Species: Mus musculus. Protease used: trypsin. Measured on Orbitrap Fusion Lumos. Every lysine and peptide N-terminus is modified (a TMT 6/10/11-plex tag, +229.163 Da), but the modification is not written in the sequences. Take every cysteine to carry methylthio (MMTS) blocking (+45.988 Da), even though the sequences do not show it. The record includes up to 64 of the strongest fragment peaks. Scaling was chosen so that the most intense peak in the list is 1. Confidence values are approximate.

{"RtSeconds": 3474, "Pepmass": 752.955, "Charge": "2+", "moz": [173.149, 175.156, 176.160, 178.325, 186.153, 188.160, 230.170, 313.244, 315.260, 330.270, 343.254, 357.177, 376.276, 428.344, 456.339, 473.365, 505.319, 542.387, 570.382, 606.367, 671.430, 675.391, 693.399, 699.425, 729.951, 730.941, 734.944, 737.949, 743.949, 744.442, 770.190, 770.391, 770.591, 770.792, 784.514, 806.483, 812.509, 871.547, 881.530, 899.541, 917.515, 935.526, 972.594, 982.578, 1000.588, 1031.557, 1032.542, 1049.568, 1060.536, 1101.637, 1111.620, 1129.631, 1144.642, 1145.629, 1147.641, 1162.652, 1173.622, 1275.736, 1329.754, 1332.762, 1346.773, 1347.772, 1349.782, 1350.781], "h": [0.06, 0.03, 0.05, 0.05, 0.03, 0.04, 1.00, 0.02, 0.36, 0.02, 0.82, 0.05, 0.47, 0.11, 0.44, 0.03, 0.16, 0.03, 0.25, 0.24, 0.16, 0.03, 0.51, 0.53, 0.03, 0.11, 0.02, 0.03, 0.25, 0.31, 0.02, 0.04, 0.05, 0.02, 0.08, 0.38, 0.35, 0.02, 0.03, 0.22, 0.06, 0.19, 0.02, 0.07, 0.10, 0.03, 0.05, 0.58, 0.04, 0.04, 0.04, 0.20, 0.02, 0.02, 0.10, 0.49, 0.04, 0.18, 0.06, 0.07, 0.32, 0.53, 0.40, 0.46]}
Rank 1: LINELSTQ[+0.9840]K (prob. 99%)
Bonds covered: 8 of 8; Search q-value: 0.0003; Protein match: Myosin-4 (Myh4, Q5SX39); Position in protein: 1273-1281; Taxon: Mus musculus
Ion assignments:
mz,ion
230.170,cleaved tag
315.260,a1
343.254,b1
357.177,int(INE)
376.276,y1
428.344,a2
456.339,b2
505.319,y2
542.387,a3
570.382,b3
606.367,y3
671.430,a4
675.391,y4-H2O
693.399,y4
699.425,b4
743.949,precursor-H2O²⁺
744.442,precursor-NH3²⁺
784.514,a5
806.483,y5
812.509,b5
871.547,a6
881.530,b6-H2O
899.541,b6
917.515,y6-H2O
935.526,y6
972.594,a7
982.578,b7-H2O
1000.588,b7
1031.557,y7-H2O
1032.542,y7-NH3
1049.568,y7
1101.637,a8
1111.620,b8-H2O
1129.631,b8
1144.642,y8-H2O
1145.629,y8-NH3
1162.652,y8